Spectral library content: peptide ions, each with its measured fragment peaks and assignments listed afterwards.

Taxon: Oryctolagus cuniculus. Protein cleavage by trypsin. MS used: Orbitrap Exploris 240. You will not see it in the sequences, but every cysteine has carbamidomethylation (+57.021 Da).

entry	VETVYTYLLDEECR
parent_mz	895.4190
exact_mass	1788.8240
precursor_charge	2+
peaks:
110.0714 ... 557; 120.0809 ... 482; 129.1024 ... 427; 130.0656 ... 165; 130.0860 ... 153
133.0432 ... 92 = Imm-C(cam); 136.0758 ... 580 = Imm-Y; 147.1131 ... 254; 159.0923 ... 185; 173.1287 ... 273
175.1192 ... 373 = y1; 183.1136 ... 125; 183.1480 ... 118; 201.1235 ... 663 = a2; 213.0867 ... 237
229.1193 ... 754 = b2; 229.1555 ... 127; 235.1457 ... 104; 239.1140 ... 147; 265.1176 ... 116 = YT internal
286.1414 ... 148; 312.1555 ... 758 = b3-H2O; 318.1246 ... 102 = y2-NH3; 330.1671 ... 544 = b3; 335.1489 ... 322 = y2
383.2316 ... 114; 411.2272 ... 184 = b4-H2O; 464.1965 ... 163 = y3; 593.2351 ... 531 = y4; 708.2645 ... 362 = y5
821.3448 ... 489 = y6; 861.4449 ... 137; 934.4330 ... 575 = y7; 1031.5468 ... 103; 1097.4930 ... 633 = y8
1198.5438 ... 872 = y9; 1361.6095 ... 999 = y10; 1363.5901 ... 124; 1460.6724 ... 211 = y11; 1561.7273 ... 123 = y12
Probability: 99%

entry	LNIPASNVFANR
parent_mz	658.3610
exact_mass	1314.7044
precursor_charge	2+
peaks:
110.0713 ... 750; 115.0865 ... 100; 120.0809 ... 620 = Imm-F; 129.0662 ... 117; 129.1023 ... 560
130.0864 ... 218; 136.0758 ... 449; 141.1022 ... 130 = PA-CO internal; 143.1178 ... 110; 147.1128 ... 281
156.0761 ... 87; 157.1336 ... 307; 158.0927 ... 89 = y1-NH3; 159.0923 ... 91; 169.0973 ... 97 = PA internal
173.1289 ... 95; 175.1190 ... 437 = y1; 183.1129 ... 106; 185.1289 ... 163; 200.1390 ... 116 = a2
201.1236 ... 88; 211.1081 ... 129 = b2-NH3; 228.1345 ... 783 = b2; 240.0983 ... 104; 251.1504 ... 127
258.1095 ... 134; 303.1773 ... 285; 418.2043 ... 93; 488.2542 ... 114 = y9^2+; 507.2685 ... 93 = y4
588.3131 ... 165; 708.3912 ... 96; 807.4153 ... 183 = y7; 830.4428 ... 131; 878.4499 ... 150 = y8
944.5169 ... 88; 958.4872 ... 112; 975.5024 ... 999 = y9; 1136.5359 ... 210; 1249.6125 ... 119
Probability: 99%

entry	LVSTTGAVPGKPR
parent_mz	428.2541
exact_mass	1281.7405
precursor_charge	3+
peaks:
110.0713 ... 380; 112.0873 ... 94 = Imm-R-NH3; 115.0865 ... 105; 116.0707 ... 129; 120.0810 ... 111
127.0866 ... 78 = PG-CO internal; 129.1023 ... 552; 130.0864 ... 136; 136.0757 ... 138; 141.0660 ... 120 = TG-H2O internal
143.0817 ... 67; 147.1128 ... 135; 155.0814 ... 87 = PG internal; 158.0924 ... 87 = y1-NH3; 159.0765 ... 173 = TG internal
161.0923 ... 79; 171.0769 ... 76; 173.1288 ... 114; 175.1194 ... 416 = y1; 185.0899 ... 69
185.1649 ... 482 = a2; 187.0708 ... 81; 197.1645 ... 67; 213.1605 ... 94 = b2; 230.1115 ... 137
255.1446 ... 96 = y2-NH3; 272.1723 ... 110 = y2; 277.6740 ... 141 = y5^2+; 283.1761 ... 80 = PGK internal; 322.1877 ... 341
338.1832 ... 79; 359.0284 ... 254; 457.2882 ... 92 = y4; 543.2896 ... 150; 554.3412 ... 999 = y5
647.2960 ... 72; 653.4088 ... 133 = y6; 724.4504 ... 87 = y7; 781.4692 ... 226 = y8; 882.5198 ... 151 = y9
Probability: 99%

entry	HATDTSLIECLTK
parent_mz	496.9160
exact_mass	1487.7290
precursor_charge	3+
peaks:
110.0713 ... 618 = Imm-H; 119.0815 ... 232; 120.0808 ... 695; 129.1023 ... 999 = y1-H2O; 130.0657 ... 143
130.0863 ... 334 = y1-NH3; 136.0756 ... 422; 147.1128 ... 475 = y1; 157.0967 ... 234; 157.1334 ... 299
175.1193 ... 613; 183.1494 ... 166; 185.0928 ... 147; 185.1285 ... 171; 201.1235 ... 154
209.1037 ... 486 = b2; 215.1384 ... 164; 248.1605 ... 235 = y2; 287.1427 ... 258; 403.1637 ... 163 = IEC internal
425.1782 ... 141 = b4; 491.2577 ... 864; 508.2135 ... 181 = b5-H2O; 519.2919 ... 155; 521.2784 ... 257 = y4
577.2363 ... 180; 590.3268 ... 267; 595.2463 ... 382 = b6-H2O; 613.2516 ... 225 = b6; 633.3311 ... 437
634.3345 ... 585; 650.3177 ... 454 = y5; 693.3810 ... 242; 694.3795 ... 393; 704.3710 ... 378
705.3730 ... 634; 763.4047 ... 403 = y6; 771.4441 ... 175; 807.4642 ... 235; 818.4565 ... 236
Probability: 99%